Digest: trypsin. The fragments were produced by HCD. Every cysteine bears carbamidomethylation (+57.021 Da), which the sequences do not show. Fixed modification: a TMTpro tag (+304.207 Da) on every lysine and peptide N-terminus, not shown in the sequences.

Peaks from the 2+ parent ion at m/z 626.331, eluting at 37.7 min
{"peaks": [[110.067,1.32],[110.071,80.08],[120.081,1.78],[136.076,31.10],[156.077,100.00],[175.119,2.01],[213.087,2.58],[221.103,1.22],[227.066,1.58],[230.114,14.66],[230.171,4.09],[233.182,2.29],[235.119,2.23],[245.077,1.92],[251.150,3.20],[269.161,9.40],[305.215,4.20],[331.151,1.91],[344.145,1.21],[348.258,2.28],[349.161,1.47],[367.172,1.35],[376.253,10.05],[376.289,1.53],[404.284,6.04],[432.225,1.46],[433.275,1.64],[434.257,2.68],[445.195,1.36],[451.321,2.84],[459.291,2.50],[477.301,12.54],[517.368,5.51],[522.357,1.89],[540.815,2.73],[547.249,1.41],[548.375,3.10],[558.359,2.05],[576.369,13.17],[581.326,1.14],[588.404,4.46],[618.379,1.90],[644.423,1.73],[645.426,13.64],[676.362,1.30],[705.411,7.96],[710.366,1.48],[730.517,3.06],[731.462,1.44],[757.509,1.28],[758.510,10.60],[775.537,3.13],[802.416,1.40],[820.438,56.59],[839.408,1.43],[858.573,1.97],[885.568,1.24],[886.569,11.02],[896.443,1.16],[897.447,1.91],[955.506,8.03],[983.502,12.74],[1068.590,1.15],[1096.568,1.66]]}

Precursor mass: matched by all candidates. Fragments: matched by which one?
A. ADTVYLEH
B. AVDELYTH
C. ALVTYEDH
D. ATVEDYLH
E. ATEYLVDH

Best fit: D
b and y ion matches: 3 for A, 3 for B, 4 for C, 10 for D and 4 for E.

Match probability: 99%
Fragment assignments:
y1 156.08
y2 269.16
y3 432.23
y4 547.25
b1 376.25
b2 477.30
b3 576.37
b4 705.41
b5 820.44
b6 983.50
y2-H2O 251.15
b2-H2O 459.29
b3-H2O 558.36
a1 348.26
a3 548.38
a6 955.51
internal-ED-H2O 227.07
internal-ED 245.08
internal-VED 344.15
internal-TVED 445.20
imm(H) 110.07
imm(Y) 136.08
intact tag 305.22